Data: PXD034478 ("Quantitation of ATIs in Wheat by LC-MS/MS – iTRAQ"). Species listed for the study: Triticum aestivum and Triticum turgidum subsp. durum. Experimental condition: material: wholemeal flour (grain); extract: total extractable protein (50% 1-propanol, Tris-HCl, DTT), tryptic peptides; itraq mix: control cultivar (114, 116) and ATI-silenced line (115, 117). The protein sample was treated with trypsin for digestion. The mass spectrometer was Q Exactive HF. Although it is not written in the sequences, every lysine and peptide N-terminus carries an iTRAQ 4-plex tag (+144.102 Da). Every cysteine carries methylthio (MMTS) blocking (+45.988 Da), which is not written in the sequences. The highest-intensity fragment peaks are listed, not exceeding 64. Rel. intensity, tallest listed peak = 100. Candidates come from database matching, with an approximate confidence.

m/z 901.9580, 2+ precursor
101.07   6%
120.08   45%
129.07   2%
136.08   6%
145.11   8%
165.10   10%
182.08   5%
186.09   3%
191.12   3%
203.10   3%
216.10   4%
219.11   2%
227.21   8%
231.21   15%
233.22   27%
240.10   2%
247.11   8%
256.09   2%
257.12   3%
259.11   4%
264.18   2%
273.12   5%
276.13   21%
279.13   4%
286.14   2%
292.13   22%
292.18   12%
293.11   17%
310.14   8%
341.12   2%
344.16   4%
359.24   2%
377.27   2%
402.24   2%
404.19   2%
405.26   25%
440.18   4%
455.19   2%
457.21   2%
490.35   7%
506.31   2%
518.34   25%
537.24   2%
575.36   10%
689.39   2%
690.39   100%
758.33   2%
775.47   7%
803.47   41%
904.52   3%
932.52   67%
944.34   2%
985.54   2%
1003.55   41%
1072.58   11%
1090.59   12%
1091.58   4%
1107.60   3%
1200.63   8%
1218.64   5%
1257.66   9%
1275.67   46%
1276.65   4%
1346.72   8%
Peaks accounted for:
| m/z | ion |
|---|---|
| 182.08 | y1 +Y |
| 310.14 | y2 +Q |
| 457.21 | y3 +F |
| 292.18 | b1 +F |
| 405.26 | b2 +L |
| 518.34 | b3 +I |
| 575.36 | b4 +G |
| 690.39 | b5 +D |
| 803.47 | b6 +I |
| 932.52 | b7 +E |
| 1003.55 | b8 +A |
| 1090.59 | b9 +S |
| 1218.64 | b10 +Q |
| 1275.67 | b11 +G |
| 292.13 | y2-H2O |
| 293.11 | y2-NH3 |
| 440.18 | y3-NH3 |
| 985.54 | b8-H2O |
| 1072.58 | b9-H2O |
| 1200.63 | b10-H2O |
| 1257.66 | b11-H2O |
| 264.18 | a1 |
| 377.27 | a2 |
| 490.35 | a3 |
| 904.52 | a7 |
| 129.07 | internal GA |
| 186.09 | internal QG |
| 191.12 | internal AF-CO |
| 216.10 | internal SQ |
| 219.11 | internal AF |
| 257.12 | internal QGA |
| 273.12 | internal SQG |
| 276.13 | internal FQ |
| 286.14 | internal IGD |
| 344.16 | internal ASQG |
| 404.19 | internal QGAF |
| 101.07 | Q immonium |
| 120.08 | F immonium |
| 136.08 | Y immonium |
| 145.11 | cleaved tag |
Possible identities:
1) FLIGDIEASQGAFQY: 99%
Modified residues: only the fixed ones
Elemental formula: C81[13C]3H123N18[15N]O25
Calculated monoisotopic mass: 1801.9009 Da
Explained intensity: 83%